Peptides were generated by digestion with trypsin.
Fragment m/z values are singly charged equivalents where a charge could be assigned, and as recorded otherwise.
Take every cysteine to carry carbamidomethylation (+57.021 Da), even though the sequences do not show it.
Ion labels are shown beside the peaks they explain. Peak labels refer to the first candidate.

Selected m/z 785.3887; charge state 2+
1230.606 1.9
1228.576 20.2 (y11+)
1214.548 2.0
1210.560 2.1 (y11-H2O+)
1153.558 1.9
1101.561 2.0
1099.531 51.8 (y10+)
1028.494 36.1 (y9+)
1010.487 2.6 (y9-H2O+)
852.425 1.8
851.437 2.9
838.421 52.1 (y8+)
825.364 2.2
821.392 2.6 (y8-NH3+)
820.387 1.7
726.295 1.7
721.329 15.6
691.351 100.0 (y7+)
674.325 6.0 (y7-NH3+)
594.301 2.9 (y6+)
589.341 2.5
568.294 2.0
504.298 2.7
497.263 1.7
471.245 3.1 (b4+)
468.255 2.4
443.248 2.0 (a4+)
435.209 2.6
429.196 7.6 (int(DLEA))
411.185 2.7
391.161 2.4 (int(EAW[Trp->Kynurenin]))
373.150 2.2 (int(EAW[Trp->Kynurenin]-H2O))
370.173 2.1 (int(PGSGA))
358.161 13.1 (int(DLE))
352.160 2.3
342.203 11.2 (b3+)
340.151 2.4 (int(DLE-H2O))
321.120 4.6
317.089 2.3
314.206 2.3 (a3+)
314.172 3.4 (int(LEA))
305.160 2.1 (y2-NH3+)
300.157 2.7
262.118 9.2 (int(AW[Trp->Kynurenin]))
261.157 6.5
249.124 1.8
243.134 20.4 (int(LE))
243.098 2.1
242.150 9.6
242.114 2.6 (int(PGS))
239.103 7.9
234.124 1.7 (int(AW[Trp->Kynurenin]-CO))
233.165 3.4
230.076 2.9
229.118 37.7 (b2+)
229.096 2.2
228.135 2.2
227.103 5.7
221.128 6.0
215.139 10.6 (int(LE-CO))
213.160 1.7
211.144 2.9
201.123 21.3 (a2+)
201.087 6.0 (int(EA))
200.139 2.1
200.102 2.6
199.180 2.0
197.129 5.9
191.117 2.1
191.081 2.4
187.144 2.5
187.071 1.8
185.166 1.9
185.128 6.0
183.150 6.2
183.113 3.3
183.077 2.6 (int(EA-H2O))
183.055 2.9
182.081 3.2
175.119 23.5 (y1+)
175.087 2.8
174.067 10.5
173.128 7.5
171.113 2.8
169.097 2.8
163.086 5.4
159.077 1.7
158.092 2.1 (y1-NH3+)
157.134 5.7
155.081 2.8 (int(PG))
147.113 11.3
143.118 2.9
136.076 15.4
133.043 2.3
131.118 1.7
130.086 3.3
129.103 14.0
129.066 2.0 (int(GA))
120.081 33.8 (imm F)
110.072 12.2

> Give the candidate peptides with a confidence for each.
LDLEAW[Trp->Kynurenin]FPGSGAFR
Probability correct: 90%

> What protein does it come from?
serine--tRNA ligase (SFRICE_019475, A0A2H1WKB7, Spodoptera frugiperda), residues 389 to 402; the same sequence is also encoded elsewhere (other genes: 2).

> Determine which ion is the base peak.
Peak at m/z 691.351, assigned y7+: the last 7 residues (PGSGAFR), charge 1+.

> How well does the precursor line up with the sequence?
theoretical_mz=785.3884; error=+0.3 ppm.